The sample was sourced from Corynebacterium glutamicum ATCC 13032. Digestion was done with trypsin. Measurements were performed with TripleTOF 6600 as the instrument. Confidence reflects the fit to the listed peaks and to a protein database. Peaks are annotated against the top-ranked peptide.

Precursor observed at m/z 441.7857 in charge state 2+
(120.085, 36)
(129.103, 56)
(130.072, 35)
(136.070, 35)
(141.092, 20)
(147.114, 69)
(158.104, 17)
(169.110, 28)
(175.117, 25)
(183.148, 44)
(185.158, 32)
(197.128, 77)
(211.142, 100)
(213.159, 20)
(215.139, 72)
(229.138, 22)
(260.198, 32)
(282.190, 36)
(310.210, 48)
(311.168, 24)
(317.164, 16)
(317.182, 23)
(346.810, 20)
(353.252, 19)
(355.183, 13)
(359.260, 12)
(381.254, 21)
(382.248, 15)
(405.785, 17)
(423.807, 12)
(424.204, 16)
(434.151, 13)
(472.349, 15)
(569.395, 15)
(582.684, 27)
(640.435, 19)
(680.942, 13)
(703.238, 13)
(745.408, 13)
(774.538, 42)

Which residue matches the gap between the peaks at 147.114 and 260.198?
Taking the difference yields 113.084, in agreement with leucine or isoleucine (L/I), residue mass 113.084.

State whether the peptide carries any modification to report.
Negative.

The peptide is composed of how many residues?
A total of 8 residues.

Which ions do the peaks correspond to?
* 215.139 = a(2)
* 147.114 = y(1)
* 129.103 = y(1)-H2O
* 260.198 = y(2)
* 640.435 = y(6)
* 472.349 = y(4)
* 569.395 = y(5)
* 359.260 = y(3)

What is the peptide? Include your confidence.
{"EIAPIVIK": "99%"}

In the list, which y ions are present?
y1, y2, y3, y4, y5 and y6.